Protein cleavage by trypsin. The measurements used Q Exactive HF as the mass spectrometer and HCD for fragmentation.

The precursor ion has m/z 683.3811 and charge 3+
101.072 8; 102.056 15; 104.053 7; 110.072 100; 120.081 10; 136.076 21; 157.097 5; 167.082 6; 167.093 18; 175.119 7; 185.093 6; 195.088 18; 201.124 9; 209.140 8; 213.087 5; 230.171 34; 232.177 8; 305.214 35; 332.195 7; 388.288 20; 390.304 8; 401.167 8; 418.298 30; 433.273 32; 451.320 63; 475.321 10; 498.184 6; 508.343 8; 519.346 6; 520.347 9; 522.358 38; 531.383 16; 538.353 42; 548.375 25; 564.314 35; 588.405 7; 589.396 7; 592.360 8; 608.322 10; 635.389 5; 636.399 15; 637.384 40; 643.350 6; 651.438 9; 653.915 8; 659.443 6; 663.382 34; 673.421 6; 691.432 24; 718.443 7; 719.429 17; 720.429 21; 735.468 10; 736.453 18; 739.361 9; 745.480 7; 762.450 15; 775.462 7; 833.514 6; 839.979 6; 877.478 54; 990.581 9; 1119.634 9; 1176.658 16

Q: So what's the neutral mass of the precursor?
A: 2047.121 Da, the result of (m/z minus 1.00728) times 3.

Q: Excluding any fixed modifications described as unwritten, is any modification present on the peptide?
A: Yes, the peptide has a TMTpro tag on the N-terminus and a TMTpro tag on K12.

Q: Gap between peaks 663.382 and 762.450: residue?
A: Gap: 99.068 | Match: valine (V) | Residue mass: 99.068

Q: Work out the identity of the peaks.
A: 101.072 [imm. Q], 102.056 [imm. E], 104.053 [imm. M], 110.072 [imm. H], 305.214 [intact tag], 433.273 [b1], 522.358 [y2], 564.314 [b2], 635.389 [a3], 636.399 [y3], 663.382 [b3], 718.443 [y4-NH3], 735.468 [y4], 762.450 [b4], 877.478 [b5]

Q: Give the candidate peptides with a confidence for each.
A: (+304.21)-QMVVDIEGHVNK(+304.21)A
Reliability: 90%
Other candidates: -

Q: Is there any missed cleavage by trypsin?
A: 1 altogether: after K12.

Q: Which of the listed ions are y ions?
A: y2, y3 and y4.